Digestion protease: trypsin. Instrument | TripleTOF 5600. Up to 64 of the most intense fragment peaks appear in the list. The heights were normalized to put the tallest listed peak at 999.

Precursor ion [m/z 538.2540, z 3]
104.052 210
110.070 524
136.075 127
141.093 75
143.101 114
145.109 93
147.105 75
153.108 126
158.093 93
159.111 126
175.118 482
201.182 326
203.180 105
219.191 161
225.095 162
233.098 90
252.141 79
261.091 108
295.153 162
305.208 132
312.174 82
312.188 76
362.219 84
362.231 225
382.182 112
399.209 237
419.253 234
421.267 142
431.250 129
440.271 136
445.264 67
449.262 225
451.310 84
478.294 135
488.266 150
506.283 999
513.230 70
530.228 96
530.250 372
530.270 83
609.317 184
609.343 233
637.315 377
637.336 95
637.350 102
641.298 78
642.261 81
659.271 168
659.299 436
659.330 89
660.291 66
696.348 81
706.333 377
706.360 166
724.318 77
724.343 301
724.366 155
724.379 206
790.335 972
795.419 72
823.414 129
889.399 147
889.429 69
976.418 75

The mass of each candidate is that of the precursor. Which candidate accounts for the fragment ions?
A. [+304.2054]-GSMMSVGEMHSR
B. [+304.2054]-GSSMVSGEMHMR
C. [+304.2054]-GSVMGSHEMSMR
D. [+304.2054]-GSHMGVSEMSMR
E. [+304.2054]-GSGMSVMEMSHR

E, sequence [+304.2054]-GSGMSVMEMSHR. Matching b and y ions: 6 for A, 3 for B, 5 for C, 3 for D and 14 for E.

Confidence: 99%
Identified fragments:
104.052 → Imm-M
110.070 → Imm-H
158.093 → y1-NH3
175.118 → y1
261.091 → internal-ME
295.153 → y2-NH3
312.174 → y2
362.231 → b1
382.182 → y3-NH3
399.209 → y3
421.267 → a2
431.250 → b2-H2O
449.262 → b2
478.294 → a3
506.283 → b3
513.230 → y4-NH3
530.250 → y4
637.336 → b4
642.261 → y5-NH3
659.299 → y5
706.360 → b5-H2O
724.366 → b5
790.335 → y6
823.414 → b6
889.399 → y7
976.418 → y8